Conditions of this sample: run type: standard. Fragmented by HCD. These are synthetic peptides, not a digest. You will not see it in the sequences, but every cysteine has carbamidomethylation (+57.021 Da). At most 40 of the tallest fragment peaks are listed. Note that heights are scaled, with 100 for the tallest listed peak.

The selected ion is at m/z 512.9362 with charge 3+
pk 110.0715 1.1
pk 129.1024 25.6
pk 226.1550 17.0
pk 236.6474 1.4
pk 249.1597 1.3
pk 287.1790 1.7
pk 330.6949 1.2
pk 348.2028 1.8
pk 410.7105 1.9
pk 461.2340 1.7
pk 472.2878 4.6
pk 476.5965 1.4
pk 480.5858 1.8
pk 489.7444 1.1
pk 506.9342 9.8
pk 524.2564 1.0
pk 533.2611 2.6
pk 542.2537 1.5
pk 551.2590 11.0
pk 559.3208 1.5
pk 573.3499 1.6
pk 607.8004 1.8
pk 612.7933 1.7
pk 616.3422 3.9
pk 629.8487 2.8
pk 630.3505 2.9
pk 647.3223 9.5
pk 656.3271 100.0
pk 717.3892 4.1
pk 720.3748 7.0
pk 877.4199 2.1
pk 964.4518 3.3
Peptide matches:
- PKPLHSCTGSPSLR: 0.99
Mods: only the fixed ones
Precursor mass error: -0.7 ppm
Matched intensity: 85%
Residues whose order the peaks leave open: P11-R14
Identified fragments:
ion	m/z
immonium H	110.0715
b2	226.1550
y4²⁺	236.6474
b5²⁺	287.1790
b6²⁺	330.6949
internal PLH	348.2028
b7²⁺	410.7105
b8²⁺	461.2340
y4	472.2878
y13³⁺	480.5858
b9²⁺	489.7444
prec-H2O³⁺	506.9342
b10-H2O²⁺	524.2564
b10²⁺	533.2611
y10-H2O²⁺	542.2537
y10²⁺	551.2590
y5	559.3208
b5	573.3499
y11²⁺	607.8004
y6	616.3422
y12-H2O²⁺	647.3223
y12²⁺	656.3271
y7	717.3892
y13²⁺	720.3748
y8	877.4199
y9	964.4518